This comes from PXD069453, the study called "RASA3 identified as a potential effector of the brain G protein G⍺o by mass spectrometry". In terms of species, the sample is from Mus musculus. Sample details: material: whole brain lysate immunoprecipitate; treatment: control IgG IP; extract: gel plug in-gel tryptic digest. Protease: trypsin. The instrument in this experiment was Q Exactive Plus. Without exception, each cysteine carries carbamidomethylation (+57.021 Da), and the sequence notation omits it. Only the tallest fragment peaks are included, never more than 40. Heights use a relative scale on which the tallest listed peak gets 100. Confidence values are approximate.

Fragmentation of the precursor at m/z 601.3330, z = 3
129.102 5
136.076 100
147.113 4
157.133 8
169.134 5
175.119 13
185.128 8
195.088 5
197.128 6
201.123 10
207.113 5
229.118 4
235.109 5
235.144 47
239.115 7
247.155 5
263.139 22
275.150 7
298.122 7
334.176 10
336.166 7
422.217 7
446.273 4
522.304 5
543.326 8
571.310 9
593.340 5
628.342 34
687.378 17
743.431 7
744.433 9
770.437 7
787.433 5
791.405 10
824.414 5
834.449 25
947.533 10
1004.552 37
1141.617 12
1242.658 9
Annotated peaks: y1 = 175.119; y4 = 446.273; y5 = 543.326; y7 = 687.378; y8 = 834.449; y9 = 947.533; y10 = 1004.552; y11 = 1141.617; y11++ = 571.310; y12 = 1242.658; y15++ = 770.437; b2 = 263.139; b3 = 334.176; a2 = 235.144; AI-CO internal = 157.133; AI internal = 185.128; HG internal = 195.088; IS internal = 201.123; YA-CO internal = 207.113; YA internal = 235.109; TH internal = 239.115; immonium Y = 136.076
Proposed sequence: VYAILTHGIFSGPAISR
How sure: 90%
Monoisotopic mass: 1800.9887 Da
Error: -6.4 ppm
Bond coverage: 11 of 16
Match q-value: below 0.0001
Precursor neutral mass: 1800.977 Da
Order not shown by the fragments: V1-Y2, S11-G12, A14-S16